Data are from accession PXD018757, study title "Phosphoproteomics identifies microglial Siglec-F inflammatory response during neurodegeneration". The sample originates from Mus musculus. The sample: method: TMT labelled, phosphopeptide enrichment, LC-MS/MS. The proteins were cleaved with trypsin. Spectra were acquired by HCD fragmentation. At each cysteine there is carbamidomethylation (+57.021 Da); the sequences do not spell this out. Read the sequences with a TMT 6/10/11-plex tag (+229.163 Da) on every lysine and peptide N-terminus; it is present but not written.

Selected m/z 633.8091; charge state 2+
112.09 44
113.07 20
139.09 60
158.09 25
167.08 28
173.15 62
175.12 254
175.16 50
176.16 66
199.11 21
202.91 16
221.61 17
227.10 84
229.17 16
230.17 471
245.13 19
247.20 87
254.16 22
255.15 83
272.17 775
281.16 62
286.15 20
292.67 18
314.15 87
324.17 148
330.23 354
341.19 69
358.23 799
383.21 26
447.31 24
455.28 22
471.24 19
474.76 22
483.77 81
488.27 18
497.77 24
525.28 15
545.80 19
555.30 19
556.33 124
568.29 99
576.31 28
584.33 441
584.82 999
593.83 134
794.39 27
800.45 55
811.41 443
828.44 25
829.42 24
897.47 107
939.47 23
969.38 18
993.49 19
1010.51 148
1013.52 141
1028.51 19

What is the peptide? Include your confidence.
QPEPFS(ph)PR
How sure: secure
Alternative assignments: none in contention

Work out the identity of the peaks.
[(584.82, "precursor-98^2+"), (358.23, "b1"), (272.17, "y2"), (230.17, "tag ion"), (584.33, "b3"), (330.23, "a1"), (175.12, "y1"), (556.33, "a3"), (897.47, "b6-98"), (227.10, "PE internal"), (255.15, "y2-17"), (341.19, "y3-98"), (800.45, "a5"), (112.09, "imm. R-17"), (828.44, "b5"), (158.09, "y1-17"), (254.16, "y2-18"), (455.28, "b2"), (199.11, "PE-28 internal"), (245.13, "PF internal"), (488.27, "y4-98")]

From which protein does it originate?
Lysosomal-trafficking regulator (Lyst, P97412), residues 370 to 377.

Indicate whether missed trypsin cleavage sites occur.
Count: 0.

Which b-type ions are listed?
b1, b2, b3 and b5.

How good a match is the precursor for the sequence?
The calculated value is m/z 633.8077, and the resulting error is +2.2 ppm.